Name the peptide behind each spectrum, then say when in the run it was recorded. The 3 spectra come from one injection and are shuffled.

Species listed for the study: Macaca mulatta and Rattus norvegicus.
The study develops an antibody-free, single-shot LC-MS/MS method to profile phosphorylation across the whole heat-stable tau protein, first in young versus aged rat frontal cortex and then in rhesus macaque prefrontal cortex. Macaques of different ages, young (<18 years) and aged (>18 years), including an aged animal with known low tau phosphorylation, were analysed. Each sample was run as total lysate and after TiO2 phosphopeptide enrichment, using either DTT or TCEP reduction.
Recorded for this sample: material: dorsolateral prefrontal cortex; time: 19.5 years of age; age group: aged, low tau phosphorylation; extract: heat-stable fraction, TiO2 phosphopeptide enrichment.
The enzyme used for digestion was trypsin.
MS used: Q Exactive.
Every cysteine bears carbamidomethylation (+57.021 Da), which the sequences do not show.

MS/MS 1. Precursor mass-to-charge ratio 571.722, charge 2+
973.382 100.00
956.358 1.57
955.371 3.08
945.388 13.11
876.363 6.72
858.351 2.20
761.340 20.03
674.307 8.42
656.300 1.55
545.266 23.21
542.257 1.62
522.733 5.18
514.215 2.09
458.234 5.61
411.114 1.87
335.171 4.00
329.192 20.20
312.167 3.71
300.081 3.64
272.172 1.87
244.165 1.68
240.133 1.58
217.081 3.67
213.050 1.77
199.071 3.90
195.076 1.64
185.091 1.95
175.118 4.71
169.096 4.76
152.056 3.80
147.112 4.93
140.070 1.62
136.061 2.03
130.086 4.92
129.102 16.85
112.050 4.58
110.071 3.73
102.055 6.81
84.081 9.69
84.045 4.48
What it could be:
  VS[Phospho]DSESEGPR (high, 99%)
Interpreted peaks: 545.266 y5, 329.192 y3, 761.340 y7, 945.388 y9-98, 674.307 y6, 102.055 imm E, 876.363 y8, 458.234 y4, 522.733 prec-98^2, 169.096 b2-98, 175.118 y1, 84.045 imm E-18, 312.167 y3-17, 858.351 y8-18, 272.172 y2, 656.300 y6-18
RT: 27.0 min

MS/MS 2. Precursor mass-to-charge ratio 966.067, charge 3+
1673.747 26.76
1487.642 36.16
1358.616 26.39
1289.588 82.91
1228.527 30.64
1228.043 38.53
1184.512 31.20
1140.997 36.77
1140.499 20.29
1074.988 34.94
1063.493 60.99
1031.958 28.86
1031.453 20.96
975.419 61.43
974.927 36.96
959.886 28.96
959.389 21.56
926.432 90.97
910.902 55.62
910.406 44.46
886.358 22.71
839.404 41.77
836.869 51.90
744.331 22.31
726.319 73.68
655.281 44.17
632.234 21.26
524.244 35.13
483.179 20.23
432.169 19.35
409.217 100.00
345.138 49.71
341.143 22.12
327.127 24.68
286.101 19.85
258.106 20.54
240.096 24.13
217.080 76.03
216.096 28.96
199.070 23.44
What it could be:
  SEQSSMSIEFGQES[Phospho]PEHSLAMDFSR (high, 99%)
Interpreted peaks: 409.217 y3, 926.432 y8, 1289.588 y11, 217.080 b2, 726.319 y6, 1063.493 y9, 910.902 y16-98^2+i, 836.869 y15-98^2, 345.138 b3, 910.406 y16-98^2, 655.281 y5, 839.404 y7, 974.927 y17-98^2, 1140.997 y20-98^2+i, 1487.642 y13-98, 524.244 y4, 1074.988 y19-98^2, 216.096 int QS, 959.886 y16^2+i, 1031.958 y18-98^2+i, 1358.616 y12-98, 327.127 b3-18, 240.096 int EQ-18, 199.070 b2-18, 744.331 y13-98^2, 959.389 y16^2, 632.234 b6-18, 1031.453 y18-98^2, 258.106 int EQ, 1140.499 y20-98^2, 432.169 b4
RT: 150.8 min

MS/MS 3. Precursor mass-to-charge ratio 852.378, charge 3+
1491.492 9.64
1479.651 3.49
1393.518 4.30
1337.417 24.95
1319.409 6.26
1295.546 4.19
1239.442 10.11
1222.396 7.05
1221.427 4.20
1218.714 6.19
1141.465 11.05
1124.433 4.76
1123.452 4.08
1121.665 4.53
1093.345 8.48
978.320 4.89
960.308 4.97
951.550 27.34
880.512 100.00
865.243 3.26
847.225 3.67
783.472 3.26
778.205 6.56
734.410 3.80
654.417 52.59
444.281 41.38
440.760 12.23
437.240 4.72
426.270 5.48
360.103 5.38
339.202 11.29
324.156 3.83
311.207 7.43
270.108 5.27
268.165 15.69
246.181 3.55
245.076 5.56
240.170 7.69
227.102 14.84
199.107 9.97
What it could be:
  KGS[Phospho]S[Phospho]EESLDEDPGLAPEPLPTVK (high, 98%)
Interpreted peaks: 880.512 y8, 654.417 y6, 444.281 y4, 951.550 y9, 1337.417 b11, 268.165 int PGL, 227.102 int PE, 440.760 y8^2, 339.202 int PGLA, 1239.442 b11-98, 199.107 int PT, 1491.492 b13, 1093.345 b9, 1222.396 b10, 778.205 b6, 1319.409 b11-18, 1218.714 y12, 245.076 int DE, 426.270 y4-18, 360.103 int DED, 270.108 int DPG, 960.308 b8-18, 978.320 b8, 437.240 int PEPL, 1121.665 y11, 1393.518 b13-98, 324.156 int PEP, 847.225 b7-18, 246.181 y2, 865.243 b7
RT: 113.5 min